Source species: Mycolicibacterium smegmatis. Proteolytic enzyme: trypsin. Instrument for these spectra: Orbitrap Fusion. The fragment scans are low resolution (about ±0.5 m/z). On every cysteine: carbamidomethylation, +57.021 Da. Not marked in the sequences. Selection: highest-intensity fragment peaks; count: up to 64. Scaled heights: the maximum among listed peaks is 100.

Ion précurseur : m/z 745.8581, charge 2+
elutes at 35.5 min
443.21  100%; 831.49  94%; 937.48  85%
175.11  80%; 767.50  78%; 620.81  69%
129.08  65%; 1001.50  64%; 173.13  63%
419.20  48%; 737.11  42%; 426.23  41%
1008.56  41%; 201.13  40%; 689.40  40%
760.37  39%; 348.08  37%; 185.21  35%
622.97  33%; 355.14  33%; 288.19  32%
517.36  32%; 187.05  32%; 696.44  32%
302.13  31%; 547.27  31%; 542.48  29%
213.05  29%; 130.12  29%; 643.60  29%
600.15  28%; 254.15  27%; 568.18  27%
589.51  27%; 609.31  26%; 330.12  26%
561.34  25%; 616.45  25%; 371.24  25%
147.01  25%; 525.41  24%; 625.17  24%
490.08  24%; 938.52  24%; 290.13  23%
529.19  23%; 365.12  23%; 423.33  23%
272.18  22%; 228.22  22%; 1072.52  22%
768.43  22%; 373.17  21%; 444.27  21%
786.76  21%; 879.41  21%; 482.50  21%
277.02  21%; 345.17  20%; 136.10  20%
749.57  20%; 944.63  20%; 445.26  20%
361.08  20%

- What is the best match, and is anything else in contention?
  AAM[Oxidation]EAGIAAM[Oxidation]VPGNR
Confidence: 99%

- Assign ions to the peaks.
  y_1 (175.11), b_3-H2O or y_2-NH3 (272.18), b_3 (290.13), b_4 (419.20), y_4 (443.21), y_4 13C (444.27), b_5 (490.08), b_6-H2O (529.19), b_6 (547.27), y_6 (689.40), prec-H2O(2+) (737.11), y_7 (760.37), y_8 (831.49), y_9 (944.63), y_10 (1001.50), y_11 (1072.52)

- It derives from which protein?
  Methionine aminopeptidase (map-1, I7FYA7), residues 140 to 154.

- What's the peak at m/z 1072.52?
  You are looking at y_11 at m/z 1072.52, which corresponds to the last 11 residues (AGIAAMVPGNR), charge 1+.

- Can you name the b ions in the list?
  b3, b4, b5 and b6.

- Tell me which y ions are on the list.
  y1, y4, y6, y7, y8, y9, y10 and y11.